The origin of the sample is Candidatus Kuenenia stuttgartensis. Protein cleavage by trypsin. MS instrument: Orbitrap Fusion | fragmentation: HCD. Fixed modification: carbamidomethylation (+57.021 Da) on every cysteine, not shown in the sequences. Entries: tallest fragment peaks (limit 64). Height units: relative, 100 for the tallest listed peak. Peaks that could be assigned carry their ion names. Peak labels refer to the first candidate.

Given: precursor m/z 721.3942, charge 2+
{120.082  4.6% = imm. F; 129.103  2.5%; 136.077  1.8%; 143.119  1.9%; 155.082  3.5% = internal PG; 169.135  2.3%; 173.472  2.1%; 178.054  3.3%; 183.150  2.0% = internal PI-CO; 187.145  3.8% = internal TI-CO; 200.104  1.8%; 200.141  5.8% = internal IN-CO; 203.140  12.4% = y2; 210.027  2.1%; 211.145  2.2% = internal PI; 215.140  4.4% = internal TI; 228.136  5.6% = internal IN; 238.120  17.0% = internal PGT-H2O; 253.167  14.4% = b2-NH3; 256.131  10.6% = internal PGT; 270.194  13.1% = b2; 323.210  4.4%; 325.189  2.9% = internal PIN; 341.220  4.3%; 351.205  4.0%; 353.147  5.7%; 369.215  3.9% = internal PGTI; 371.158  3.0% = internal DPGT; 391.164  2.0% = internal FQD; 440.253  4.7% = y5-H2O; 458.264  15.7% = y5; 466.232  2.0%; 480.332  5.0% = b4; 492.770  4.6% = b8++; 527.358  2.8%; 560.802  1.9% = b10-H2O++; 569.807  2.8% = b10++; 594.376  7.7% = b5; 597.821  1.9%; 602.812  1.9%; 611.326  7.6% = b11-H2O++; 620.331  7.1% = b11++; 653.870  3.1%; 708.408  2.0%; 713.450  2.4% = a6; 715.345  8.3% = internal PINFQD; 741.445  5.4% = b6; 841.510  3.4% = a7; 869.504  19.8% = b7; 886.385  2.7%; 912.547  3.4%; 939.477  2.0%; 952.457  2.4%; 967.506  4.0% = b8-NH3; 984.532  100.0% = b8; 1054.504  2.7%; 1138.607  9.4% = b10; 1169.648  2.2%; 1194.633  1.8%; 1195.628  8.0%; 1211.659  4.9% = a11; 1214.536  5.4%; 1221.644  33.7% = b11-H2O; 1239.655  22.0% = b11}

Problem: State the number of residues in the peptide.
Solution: 13 residues in total.

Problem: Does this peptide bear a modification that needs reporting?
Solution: None to report.

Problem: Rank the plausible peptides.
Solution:
1) LRPINFQDPGTIA: high